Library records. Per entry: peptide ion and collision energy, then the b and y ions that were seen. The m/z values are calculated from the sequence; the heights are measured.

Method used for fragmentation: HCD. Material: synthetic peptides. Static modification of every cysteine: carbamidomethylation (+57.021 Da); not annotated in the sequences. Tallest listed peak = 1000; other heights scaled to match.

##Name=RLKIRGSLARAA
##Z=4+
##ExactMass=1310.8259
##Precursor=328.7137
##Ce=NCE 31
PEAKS
161.092 (50) [y2]
251.161 (20) [y5++]
270.192 (150) [b2]
317.193 (380) [y3]
334.240 (30) [b5++]
362.751 (40) [b6++]
384.588 (160) [b10+++]
388.230 (1000) [y4]
398.287 (60) [b3]
401.238 (110) [y8++]
406.267 (170) [b7++]
457.780 (500) [y9++]
498.327 (40) [b9++]
501.314 (70) [y5]
521.828 (40) [y10++]
645.368 (50) [y7]
$$$$

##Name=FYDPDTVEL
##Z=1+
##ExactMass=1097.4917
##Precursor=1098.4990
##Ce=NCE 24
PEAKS
426.166 (60) [b3]
638.246 (60) [b5]
673.340 (500) [y6]
739.293 (210) [b6]
788.367 (160) [y7]
838.362 (1000) [b7]
967.404 (410) [b8]
$$$$

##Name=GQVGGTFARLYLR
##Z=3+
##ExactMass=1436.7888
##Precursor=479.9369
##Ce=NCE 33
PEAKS
175.119 (110) [y1]
186.087 (300) [b2]
285.156 (20) [b3]
288.203 (10) [y2]
396.248 (10) [y6++]
451.266 (20) [y3]
469.782 (30) [y7++]
520.306 (30) [y8++]
548.817 (120) [y9++]
564.350 (40) [y4]
577.327 (1000) [y10++]
626.862 (910) [y11++]
$$$$

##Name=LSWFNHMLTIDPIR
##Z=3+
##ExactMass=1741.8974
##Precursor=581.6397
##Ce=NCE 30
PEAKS
175.119 (120) [y1]
193.132 (20) [y3++]
201.123 (200) [b2]
385.256 (1000) [y3]
393.190 (30) [b6++]
458.710 (10) [b7++]
500.283 (240) [y4]
548.303 (100) [y9++]
605.324 (80) [y10++]
613.367 (140) [y5]
678.858 (210) [y11++]
714.414 (320) [y6]
771.898 (320) [y12++]
785.373 (40) [b6]
815.414 (440) [y13++]
827.499 (240) [y7]
916.413 (70) [b7]
958.539 (190) [y8]
1095.598 (60) [y9]
1209.641 (50) [y10]
$$$$

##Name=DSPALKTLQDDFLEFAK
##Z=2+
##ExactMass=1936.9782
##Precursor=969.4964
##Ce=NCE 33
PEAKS
147.113 (240) [y1]
203.066 (30) [b2]
218.150 (300) [y2]
300.119 (190) [b3]
365.218 (480) [y3]
371.156 (1000) [b4]
484.240 (350) [b5]
494.261 (290) [y4]
592.793 (70) [b11++]
607.345 (130) [y5]
666.328 (100) [b12++]
713.383 (200) [b7]
722.870 (30) [b13++]
727.880 (250) [y12++]
754.413 (240) [y6]
784.422 (110) [y13++]
787.391 (40) [b14++]
819.940 (30) [y14++]
826.467 (80) [b8]
868.467 (400) [y15++]
869.440 (220) [y7]
911.983 (170) [y16++]
954.525 (50) [b9]
984.467 (170) [y8]
1069.552 (60) [b10]
1112.526 (240) [y9]
1184.579 (120) [b11]
1225.610 (290) [y10]
1326.658 (620) [y11]
1331.648 (80) [b12]
1444.732 (30) [b13]
1454.753 (300) [y12]
1567.837 (60) [y13]
1573.774 (40) [b14]
1638.874 (10) [y14]
$$$$

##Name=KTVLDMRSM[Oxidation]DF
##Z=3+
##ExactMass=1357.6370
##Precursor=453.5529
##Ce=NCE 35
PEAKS
166.086 (1000) [y1]
230.150 (103) [b2]
279.168 (10) [b5++]
281.113 (155) [y2]
329.218 (175) [b3]
422.739 (62) [b7++]
442.302 (52) [b4]
466.255 (124) [b8++]
539.773 (72) [b9++]
557.329 (113) [b5]
597.286 (186) [b10++]
671.282 (21) [y5]
$$$$

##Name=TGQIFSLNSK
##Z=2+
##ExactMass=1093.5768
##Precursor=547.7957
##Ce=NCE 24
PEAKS
147.113 (30) [y1]
159.076 (130) [b2]
234.145 (50) [y2]
287.135 (700) [b3]
348.188 (140) [y3]
400.219 (220) [b4]
461.272 (90) [y4]
468.761 (150) [y8++]
497.272 (20) [y9++]
547.287 (80) [b5]
548.304 (490) [y5]
634.320 (20) [b6]
695.372 (1000) [y6]
808.456 (600) [y7]
936.515 (60) [y8]
993.536 (50) [y9]
$$$$

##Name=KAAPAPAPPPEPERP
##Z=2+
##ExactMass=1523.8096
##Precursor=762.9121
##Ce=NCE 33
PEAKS
116.071 (140) [y1]
271.176 (230) [b3]
272.172 (100) [y2]
411.211 (140) [y7++]
439.266 (320) [b5]
459.738 (950) [y8++]
498.267 (260) [y4]
543.783 (160) [y10++]
607.356 (190) [b7]
627.828 (110) [y12++]
663.346 (90) [y13++]
724.362 (130) [y6]
821.415 (220) [y7]
918.468 (1000) [y8]
989.505 (160) [y9]
1086.558 (920) [y10]
1157.595 (170) [y11]
1254.648 (410) [y12]
$$$$

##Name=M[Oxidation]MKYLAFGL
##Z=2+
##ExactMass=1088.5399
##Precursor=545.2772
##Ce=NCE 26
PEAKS
132.102 (340) [y1]
189.123 (1000) [y2]
279.083 (200) [b2]
336.192 (440) [y3]
377.685 (50) [b6++]
407.178 (60) [b3]
407.229 (110) [y4]
451.219 (210) [b7++]
479.730 (130) [b8++]
570.241 (110) [b4]
683.326 (260) [b5]
754.363 (620) [b6]
811.471 (450) [y7]
901.431 (560) [b7]
$$$$

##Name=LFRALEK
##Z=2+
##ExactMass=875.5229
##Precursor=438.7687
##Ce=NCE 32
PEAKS
147.113 (540) [y1]
261.160 (40) [b2]
276.155 (90) [y2]
382.227 (60) [y6++]
417.261 (160) [b3]
488.298 (250) [b4]
601.382 (550) [b5]
616.378 (170) [y5]
730.425 (1000) [b6]
763.446 (400) [y6]
$$$$

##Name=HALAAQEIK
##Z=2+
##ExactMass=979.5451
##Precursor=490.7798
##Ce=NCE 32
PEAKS
147.113 (390) [y1]
209.103 (1000) [b2]
232.634 (20) [b5++]
260.197 (330) [y2]
296.664 (80) [b6++]
322.187 (150) [b3]
361.185 (60) [b7++]
389.239 (60) [y3]
393.224 (150) [b4]
464.262 (220) [b5]
517.298 (50) [y4]
588.335 (120) [y5]
592.320 (260) [b6]
659.372 (260) [y6]
721.363 (590) [b7]
772.456 (690) [y7]
834.447 (90) [b8]
843.493 (490) [y8]
$$$$